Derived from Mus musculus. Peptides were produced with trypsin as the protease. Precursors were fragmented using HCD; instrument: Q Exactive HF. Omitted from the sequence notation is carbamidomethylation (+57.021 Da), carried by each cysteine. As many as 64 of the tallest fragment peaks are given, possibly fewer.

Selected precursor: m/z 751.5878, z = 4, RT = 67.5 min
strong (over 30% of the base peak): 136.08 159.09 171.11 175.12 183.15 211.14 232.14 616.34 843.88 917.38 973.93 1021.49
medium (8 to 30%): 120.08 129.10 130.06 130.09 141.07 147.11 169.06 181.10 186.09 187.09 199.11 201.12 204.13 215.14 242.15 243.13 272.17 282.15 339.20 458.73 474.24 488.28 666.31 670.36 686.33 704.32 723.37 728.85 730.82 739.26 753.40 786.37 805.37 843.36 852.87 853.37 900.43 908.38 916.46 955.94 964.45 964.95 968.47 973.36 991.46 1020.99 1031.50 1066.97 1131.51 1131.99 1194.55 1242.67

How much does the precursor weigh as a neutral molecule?
Evaluating 4 × (m/z − 1.00728) gives 3002.322 Da.

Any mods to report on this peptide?
Modifications to report: none.

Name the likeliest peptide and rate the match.
ANPTTGSLEWLEEDEHYDYHQEIAR [99%]

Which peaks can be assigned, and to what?
175.12,y1+
488.28,y4+
616.34,y5+
753.40,y6+
916.46,y7+
458.73,y7++
1031.50,y8+
1194.55,y9+
666.31,y10++
730.82,y11++
852.87,y13++
917.38,y14++
973.93,y15++
1066.97,y16++
1131.51,y17++
186.09,b2+
843.88,y13-H2O++
908.38,y14-H2O++
169.06,b2-NH3+
136.08,Imm-Y
159.09,Imm-W
853.37,y13++ isotope

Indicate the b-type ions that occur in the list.
b2.

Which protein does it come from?
Protein arginine N-methyltransferase 7 (Prmt7, Q922X9), residues 8 to 32.